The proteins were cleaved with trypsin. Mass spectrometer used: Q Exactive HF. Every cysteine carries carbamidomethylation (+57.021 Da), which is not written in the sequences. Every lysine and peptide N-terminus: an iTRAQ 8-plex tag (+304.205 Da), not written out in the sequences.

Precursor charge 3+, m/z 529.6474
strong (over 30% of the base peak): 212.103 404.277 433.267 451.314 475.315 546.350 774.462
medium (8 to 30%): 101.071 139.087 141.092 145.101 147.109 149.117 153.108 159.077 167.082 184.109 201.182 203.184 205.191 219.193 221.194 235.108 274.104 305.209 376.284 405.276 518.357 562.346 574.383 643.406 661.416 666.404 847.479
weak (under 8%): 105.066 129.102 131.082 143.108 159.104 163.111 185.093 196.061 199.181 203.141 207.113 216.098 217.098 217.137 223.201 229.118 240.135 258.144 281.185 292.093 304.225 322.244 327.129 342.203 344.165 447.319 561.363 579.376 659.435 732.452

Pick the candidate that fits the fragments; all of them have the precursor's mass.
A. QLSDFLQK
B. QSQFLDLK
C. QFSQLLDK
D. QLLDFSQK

D = QLLDFSQK. Counting the matched b and y ions gives 4 for A, 2 for B, 2 for C and 7 for D.

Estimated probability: 99%
Matched peaks: 101.071 immonium Q; 305.209 intact tag; 405.276 a1; 433.267 b1; 451.314 y1; 518.357 a2; 546.350 b2; 561.363 y2-H2O; 562.346 y2-NH3; 579.376 y2; 659.435 b3; 666.404 y3; 774.462 b4